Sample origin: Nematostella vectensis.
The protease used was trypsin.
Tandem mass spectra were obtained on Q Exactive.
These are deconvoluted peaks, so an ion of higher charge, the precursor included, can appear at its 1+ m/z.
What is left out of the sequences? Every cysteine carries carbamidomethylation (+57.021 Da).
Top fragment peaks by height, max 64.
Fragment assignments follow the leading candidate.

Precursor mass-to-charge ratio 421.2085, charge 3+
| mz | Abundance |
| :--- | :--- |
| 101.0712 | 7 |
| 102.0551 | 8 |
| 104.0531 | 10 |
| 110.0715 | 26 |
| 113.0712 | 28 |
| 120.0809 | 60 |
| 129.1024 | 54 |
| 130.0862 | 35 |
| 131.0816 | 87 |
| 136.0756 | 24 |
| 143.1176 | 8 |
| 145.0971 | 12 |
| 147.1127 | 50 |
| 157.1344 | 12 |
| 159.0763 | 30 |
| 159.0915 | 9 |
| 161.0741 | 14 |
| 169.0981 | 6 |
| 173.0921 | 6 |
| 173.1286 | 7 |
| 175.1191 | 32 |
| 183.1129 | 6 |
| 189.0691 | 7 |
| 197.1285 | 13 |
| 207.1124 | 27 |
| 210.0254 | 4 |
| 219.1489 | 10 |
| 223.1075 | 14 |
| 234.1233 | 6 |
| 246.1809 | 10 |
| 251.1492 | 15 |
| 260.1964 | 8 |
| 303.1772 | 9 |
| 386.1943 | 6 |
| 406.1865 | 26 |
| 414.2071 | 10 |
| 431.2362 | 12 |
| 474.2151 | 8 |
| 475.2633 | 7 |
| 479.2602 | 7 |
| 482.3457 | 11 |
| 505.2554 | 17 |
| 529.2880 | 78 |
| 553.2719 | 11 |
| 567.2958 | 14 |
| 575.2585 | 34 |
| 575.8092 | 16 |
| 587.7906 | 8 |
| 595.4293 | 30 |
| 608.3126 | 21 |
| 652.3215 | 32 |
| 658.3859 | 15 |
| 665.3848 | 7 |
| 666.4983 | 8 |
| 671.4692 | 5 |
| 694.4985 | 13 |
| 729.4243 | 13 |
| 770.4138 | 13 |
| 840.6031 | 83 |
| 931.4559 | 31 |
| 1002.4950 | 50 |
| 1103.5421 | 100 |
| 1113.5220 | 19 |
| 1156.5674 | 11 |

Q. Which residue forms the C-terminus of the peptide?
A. R, arginine.

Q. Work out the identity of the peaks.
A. y1 (175.1191), y4 (529.2880), y7 (931.4559), y8 (1002.4950), y9 (1103.5421), y10(2+) (587.7906), b2 (159.0763), y10-H2O (1156.5674), a2 (131.0816), int. AMRD (474.2151), imm. M (104.0531), imm. W (159.0915)

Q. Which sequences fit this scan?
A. SATAMRDPWAR
Match confidence: high

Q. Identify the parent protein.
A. NADH dehydrogenase [ubiquinone] 1 beta subcomplex subunit 3 (NEMVEDRAFT_v1g165533, A7S298), residues 7 to 17.